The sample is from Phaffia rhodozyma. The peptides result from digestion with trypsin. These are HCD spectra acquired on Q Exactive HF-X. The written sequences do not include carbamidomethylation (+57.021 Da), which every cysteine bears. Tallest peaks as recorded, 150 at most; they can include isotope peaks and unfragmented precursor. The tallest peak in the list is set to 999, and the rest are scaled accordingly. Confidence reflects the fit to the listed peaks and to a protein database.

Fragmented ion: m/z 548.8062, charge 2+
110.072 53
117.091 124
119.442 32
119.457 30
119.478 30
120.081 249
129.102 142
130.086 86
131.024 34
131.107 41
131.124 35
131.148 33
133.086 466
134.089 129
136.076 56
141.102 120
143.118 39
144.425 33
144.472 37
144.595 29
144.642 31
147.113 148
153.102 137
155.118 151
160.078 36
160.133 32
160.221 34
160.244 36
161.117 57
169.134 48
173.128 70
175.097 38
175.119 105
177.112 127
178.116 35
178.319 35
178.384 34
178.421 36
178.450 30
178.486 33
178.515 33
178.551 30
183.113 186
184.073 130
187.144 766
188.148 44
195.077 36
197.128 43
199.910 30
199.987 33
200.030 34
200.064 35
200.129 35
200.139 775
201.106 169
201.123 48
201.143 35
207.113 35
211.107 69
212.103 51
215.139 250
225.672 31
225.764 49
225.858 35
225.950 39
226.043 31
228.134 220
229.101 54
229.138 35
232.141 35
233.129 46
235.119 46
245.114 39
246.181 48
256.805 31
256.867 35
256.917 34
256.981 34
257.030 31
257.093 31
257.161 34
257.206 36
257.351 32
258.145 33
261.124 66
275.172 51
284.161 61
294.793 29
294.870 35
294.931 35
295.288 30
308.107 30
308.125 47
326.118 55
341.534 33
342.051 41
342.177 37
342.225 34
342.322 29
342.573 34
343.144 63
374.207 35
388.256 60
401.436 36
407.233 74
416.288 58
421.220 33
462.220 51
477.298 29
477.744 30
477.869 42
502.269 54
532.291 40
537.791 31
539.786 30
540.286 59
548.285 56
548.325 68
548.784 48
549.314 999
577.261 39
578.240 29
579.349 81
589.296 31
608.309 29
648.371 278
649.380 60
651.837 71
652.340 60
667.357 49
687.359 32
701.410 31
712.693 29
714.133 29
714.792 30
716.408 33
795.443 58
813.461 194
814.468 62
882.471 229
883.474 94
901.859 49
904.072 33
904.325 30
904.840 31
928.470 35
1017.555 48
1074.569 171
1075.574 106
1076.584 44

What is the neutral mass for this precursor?
Result 1095.598 Da; calc: (m/z − 1.00728) × 2.

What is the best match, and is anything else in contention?
TLSFLM(+15.99)QLK
Certainty: 0.90
Runners-up: TLSFLM(+15.99)LQK, probability 0.10
The peaks leave doubt about the order of one residue pair.

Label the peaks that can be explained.
a2 187.14
y5 648.37
b2 215.14
imm(F) 120.08
y7 882.47
y1 147.11
y1-18 129.10
y7 iso1 883.47
y1-17 130.09
b3-18 284.16
y3 388.26
y6 795.44
int. LM(+15.99)QL 502.27
a2 iso1 188.15
b2-18 197.13

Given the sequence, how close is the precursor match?
Against the calculated m/z of 548.8072, the error is -1.8 ppm.

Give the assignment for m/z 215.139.
m/z: 215.139 | Ion: b2 | Description: the first 2 residues (TL), charge 1+

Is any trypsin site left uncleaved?
None were missed.